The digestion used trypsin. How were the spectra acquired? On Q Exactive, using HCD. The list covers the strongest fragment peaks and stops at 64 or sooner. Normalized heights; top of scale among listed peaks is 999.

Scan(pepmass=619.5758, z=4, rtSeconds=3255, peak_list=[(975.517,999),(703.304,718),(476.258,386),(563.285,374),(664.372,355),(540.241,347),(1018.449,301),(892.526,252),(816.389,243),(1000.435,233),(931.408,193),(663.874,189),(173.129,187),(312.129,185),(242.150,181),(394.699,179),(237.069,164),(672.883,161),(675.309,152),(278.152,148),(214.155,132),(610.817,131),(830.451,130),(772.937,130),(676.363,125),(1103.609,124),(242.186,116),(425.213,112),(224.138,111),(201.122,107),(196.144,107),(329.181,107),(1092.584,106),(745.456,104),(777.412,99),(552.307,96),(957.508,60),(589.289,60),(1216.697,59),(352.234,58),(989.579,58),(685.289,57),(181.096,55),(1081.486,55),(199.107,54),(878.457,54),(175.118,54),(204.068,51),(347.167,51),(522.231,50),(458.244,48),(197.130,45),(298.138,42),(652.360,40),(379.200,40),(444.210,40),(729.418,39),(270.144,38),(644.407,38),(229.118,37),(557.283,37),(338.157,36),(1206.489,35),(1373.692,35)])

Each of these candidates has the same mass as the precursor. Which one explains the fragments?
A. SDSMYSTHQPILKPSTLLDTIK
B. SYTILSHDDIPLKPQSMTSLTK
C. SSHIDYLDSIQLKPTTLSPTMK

Answer: C

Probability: 99%
Peak assignments: {"278.152": "y2", "379.200": "y3", "476.258": "y4", "563.285": "y5", "676.363": "y6", "777.412": "y7", "878.457": "y8", "975.517": "y9", "1103.609": "y10", "552.307": "y10 2+", "1216.697": "y11", "672.883": "y12 2+", "729.418": "y13 2+", "772.937": "y14 2+", "830.451": "y15 2+", "312.129": "b3", "425.213": "b4", "540.241": "b5", "703.304": "b6", "816.389": "b7", "931.408": "b8", "1018.449": "b9", "181.096": "y3-H2O 2+", "458.244": "y4-H2O", "957.508": "y9-H2O", "663.874": "y12-H2O 2+", "664.372": "y12-NH3 2+", "522.231": "b5-H2O", "685.289": "b6-H2O", "1000.435": "b9-H2O", "675.309": "a6", "173.129": "internal-SI-CO", "199.107": "internal-PT", "201.122": "internal-SI", "214.155": "internal-IQ-CO", "229.118": "internal-ID", "242.150": "internal-IQ", "242.186": "internal-LK", "329.181": "internal-SIQ", "444.210": "internal-DSIQ"}